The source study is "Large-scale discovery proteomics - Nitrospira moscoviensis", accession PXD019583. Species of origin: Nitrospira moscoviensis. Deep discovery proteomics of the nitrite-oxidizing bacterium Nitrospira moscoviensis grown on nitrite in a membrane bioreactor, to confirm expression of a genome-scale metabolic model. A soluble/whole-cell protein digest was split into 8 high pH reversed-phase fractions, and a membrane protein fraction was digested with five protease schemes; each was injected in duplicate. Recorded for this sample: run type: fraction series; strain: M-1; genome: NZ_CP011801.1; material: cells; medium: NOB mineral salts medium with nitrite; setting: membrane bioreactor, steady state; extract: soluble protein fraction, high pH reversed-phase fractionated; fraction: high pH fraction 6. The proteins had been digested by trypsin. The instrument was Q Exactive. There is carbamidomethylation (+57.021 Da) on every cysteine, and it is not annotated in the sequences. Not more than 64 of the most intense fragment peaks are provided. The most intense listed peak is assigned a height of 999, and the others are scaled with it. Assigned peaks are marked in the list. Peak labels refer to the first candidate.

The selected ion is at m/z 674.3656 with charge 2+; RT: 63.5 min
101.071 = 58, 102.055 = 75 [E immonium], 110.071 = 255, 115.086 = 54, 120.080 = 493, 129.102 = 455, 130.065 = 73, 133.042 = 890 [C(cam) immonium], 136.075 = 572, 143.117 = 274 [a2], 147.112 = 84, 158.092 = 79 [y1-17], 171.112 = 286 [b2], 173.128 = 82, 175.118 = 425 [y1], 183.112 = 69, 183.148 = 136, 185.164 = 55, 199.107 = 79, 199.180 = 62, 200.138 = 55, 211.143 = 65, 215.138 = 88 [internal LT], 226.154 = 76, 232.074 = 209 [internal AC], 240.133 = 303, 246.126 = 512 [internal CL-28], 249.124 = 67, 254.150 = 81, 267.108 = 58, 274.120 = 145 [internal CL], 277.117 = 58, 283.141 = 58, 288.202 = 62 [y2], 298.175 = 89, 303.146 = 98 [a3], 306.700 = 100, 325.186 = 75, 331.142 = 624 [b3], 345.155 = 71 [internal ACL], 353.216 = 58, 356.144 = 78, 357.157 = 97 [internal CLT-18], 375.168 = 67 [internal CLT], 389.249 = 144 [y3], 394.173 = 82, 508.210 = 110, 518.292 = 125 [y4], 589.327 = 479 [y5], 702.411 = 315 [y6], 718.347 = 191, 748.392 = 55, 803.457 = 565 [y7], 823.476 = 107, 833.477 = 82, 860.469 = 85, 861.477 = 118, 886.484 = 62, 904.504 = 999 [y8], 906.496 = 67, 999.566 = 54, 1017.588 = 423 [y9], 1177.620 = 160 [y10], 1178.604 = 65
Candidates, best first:
* VACLTTIAETIR - 99%
Modifications: only the fixed ones | Calculated monoisotopic mass: 1346.7228 Da | Mass error: -4.6 ppm | Bond coverage: 10 of 11 | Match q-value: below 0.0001 | Protein's organism: Nitrospira moscoviensis | Measured neutral mass: 1346.717 Da